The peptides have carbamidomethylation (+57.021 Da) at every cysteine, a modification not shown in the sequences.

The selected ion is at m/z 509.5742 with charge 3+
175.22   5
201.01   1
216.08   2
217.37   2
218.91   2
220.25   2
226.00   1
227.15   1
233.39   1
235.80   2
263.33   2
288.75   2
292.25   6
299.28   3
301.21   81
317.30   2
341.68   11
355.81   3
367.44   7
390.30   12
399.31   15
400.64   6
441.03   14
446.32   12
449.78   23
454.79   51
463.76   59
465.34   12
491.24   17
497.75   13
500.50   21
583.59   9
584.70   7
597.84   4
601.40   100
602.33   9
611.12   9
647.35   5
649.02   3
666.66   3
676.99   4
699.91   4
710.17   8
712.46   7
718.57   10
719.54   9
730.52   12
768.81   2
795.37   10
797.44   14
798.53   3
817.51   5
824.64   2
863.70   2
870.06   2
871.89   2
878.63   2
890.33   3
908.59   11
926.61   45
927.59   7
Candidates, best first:
- DTHDQLSEPSE[+14.0157]VR - 85%
- none of these - 15%
Modifications: methylation on E11 | Molecular formula: C62H99N19O26 | Theoretical neutral mass: 1525.7009 Da | Mass error: -0.1 ppm | Share of listed intensity explained: 62% | Source protein: Plectin (PLEC, Q15149) | Organism: Homo sapiens | Precursor neutral mass: 1525.701 Da | Residues whose order the peaks leave open: D1-Q5, P9-V12
Labelled peaks: y1 (175.22), b5++ (299.28), y5++ (301.21), b6++ (355.81), b7-H2O++ (390.30), b7++ or y3-H2O (399.31), b8-H2O++ (454.79), b8++ (463.76), y5 (601.40), y5 M+1 (602.33), b12++ (676.99), y6-H2O (712.46), y6 (730.52), b7 (797.44), b7 M+1 (798.53), y7 (817.51), b8 (926.61), b8 M+1 (927.59)

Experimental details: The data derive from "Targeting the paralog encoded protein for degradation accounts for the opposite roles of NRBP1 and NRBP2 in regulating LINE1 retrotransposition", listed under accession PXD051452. The sample was obtained from Homo sapiens. Sample conditions: strain: MCF-7; material: cells; extract: immunoprecipitate, in-gel trypsin digest. Enzyme used for proteolysis: trypsin. Fragments were measured at unit resolution, so match them within 0.5 m/z.